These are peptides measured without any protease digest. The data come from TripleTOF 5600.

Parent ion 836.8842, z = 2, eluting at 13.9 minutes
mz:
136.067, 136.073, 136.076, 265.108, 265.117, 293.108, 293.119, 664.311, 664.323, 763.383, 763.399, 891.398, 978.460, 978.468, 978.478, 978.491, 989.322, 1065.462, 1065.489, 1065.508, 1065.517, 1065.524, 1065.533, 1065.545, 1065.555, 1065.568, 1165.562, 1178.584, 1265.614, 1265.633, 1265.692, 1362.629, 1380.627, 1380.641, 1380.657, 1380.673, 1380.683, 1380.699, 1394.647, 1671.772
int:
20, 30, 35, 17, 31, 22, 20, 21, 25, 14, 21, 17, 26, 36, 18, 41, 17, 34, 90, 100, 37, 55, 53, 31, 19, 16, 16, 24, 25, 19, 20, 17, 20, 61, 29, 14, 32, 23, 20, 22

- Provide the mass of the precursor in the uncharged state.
  Subtract 1.00728 from the m/z and multiply the result by 2: 1671.754 Da.

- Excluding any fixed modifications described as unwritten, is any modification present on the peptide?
  No, none.

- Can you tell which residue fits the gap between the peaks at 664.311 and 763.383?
  The residue mass of valine (V) is 99.068, which matches the gap of 99.072.

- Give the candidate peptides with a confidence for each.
  YEDSLSSQVRTQME
Chance of being right: 0.99

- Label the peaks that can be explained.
  664.31: y5
763.38: y6 +V
978.47: y8 +SQ
1065.51: y9 +S
1178.58: y10 +L
1265.61: y11 +S
1380.64: y12 +D
293.11: b2 +YE
1165.56: b10
1394.65: b12 +TQ
1362.63: y12-H2O
265.12: a2
136.08: immonium Y

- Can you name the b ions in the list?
  b2, b10 and b12.

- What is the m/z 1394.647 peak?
  It is b12 at m/z 1394.647: the first 12 residues (YEDSLSSQVRTQ), charge 1+.

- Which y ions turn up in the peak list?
  y5, y6, y8, y9, y10, y11 and y12.